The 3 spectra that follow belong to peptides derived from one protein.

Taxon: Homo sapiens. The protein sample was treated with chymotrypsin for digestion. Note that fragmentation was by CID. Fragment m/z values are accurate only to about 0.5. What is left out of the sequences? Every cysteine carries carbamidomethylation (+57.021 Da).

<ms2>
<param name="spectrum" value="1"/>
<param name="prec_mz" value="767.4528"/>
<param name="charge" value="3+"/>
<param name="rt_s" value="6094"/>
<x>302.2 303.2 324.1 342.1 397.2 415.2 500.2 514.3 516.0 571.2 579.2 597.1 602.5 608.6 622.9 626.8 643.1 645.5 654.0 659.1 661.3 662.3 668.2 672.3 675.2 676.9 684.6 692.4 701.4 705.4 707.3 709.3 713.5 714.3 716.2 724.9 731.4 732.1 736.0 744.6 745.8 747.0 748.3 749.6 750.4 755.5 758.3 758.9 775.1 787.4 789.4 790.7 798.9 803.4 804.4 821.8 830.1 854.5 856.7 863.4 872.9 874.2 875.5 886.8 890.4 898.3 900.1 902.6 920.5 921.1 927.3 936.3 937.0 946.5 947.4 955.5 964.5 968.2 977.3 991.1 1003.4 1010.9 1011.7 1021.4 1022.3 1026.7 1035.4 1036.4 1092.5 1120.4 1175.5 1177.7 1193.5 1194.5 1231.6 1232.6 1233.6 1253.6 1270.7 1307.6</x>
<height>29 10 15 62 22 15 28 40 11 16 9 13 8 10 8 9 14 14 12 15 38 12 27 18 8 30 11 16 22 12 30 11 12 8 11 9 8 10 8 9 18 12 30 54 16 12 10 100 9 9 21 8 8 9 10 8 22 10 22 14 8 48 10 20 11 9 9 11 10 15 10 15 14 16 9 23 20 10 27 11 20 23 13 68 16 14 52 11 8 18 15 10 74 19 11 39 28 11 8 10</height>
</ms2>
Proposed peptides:
1. FTVLQDVPVRDLKPAIVKVY (99%)
Fragment ions: y6 or b12^2 (692.4), b19^3 (707.3), y13^2 (749.6), y7 (789.4), y14^2 (798.9), b7 (803.4), y15^2 (856.7), y16^2 (920.5), b17^2 (946.5), y17^2 (977.3), b18^2 (1010.9), y18^2 (1026.7), b11 (1270.7)

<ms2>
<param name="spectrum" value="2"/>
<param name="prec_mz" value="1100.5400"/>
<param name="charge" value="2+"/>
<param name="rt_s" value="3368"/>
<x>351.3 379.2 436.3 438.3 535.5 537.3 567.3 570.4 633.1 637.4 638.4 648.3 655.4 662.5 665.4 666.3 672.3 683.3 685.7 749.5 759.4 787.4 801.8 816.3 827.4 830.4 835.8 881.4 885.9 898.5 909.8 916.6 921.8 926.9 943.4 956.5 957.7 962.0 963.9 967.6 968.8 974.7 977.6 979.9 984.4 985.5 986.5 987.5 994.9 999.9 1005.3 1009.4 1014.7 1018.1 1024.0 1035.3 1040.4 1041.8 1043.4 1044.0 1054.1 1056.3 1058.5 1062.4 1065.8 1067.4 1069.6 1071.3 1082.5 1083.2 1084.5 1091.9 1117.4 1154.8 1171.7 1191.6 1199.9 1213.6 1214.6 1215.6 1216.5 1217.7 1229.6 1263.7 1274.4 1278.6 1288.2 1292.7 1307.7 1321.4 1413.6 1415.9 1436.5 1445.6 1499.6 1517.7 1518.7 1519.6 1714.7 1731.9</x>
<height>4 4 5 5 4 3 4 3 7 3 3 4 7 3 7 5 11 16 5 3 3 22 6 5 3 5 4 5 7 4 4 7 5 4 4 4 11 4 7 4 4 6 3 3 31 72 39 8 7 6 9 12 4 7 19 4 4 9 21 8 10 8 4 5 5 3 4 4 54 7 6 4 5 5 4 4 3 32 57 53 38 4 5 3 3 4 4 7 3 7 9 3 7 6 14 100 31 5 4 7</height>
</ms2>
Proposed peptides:
1. ALGVQTLPQTCDEPKAHTSF (99%)
Fragment ions: b6 (570.4), a7 (655.4), b7-H2O (665.4), y6-H2O (672.3), b7 (683.3), y7 (787.4), y8-H2O (898.5), y17^2 (979.9), b10 (1009.4), y10 (1191.6), y11-H2O (1274.4), b13 (1413.6), y13-H2O (1499.6), y13 (1517.7), y13+i (1518.7), y15-NH3 (1714.7), y15 (1731.9)

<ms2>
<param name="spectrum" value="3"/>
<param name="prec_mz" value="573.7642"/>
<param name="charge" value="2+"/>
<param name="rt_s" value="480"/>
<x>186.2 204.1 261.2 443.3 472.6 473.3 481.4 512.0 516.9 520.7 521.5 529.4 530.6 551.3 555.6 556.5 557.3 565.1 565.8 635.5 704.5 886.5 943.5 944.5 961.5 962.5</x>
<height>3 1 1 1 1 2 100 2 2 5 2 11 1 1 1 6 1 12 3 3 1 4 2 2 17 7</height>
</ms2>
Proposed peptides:
1. NAPCSKDLGNA (99%)
Fragment ions: y3 (261.2), y9^2 (481.4), y10^2 (516.9), b10^2 (529.4), precursor-H2O^2 (565.1), b8 (886.5), y9 (961.5), y9+i (962.5)

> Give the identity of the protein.
Alpha-2-macroglobulin (A2M, P01023).

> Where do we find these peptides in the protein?
ALGVQTLPQTCDEPKAHTSF (1342-1361), FTVLQDVPVRDLKPAIVKVY (1431-1450), NAPCSKDLGNA (1464-1474).

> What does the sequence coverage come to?
3%, that is 51 of 1474 residues.